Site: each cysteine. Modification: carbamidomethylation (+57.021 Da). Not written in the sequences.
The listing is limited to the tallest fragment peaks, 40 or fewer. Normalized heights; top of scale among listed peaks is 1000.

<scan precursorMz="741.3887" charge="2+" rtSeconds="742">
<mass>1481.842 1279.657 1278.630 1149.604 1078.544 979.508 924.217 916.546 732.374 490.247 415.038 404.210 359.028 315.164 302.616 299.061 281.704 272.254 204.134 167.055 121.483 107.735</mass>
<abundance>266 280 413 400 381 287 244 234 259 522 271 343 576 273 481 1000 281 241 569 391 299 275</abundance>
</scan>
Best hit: ERLHAEATAVAEGK
Reliability: probable, 85%
Modifications: none
Elemental formula: C62H104N20O22
Error: -0.4 ppm
Explained intensity: 42%
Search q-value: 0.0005
From protein: 60S ribosomal protein L7A (ASPBRDRAFT_73682, A0A1L9UNP3)
Residues the ladder does not order: E1-A9, G13-K14
Assignments: 204.134 = y2; 315.164 = y3-H2O; 404.210 = y4; 490.247 = b9^2; 732.374 = precursor-H2O^2; 979.508 = b9; 1078.544 = b10; 1149.604 = b11; 1278.630 = b12

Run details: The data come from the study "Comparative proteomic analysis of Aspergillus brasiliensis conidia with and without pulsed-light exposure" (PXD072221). The sample comes from Aspergillus brasiliensis CBS 101740. Experimental condition: strain: CBS 101740; material: conidia; treatment: pulsed light; dose: 1.24 J/cm2. Proteolytic enzyme: trypsin. The experiment used Q Exactive HF as its mass spectrometer.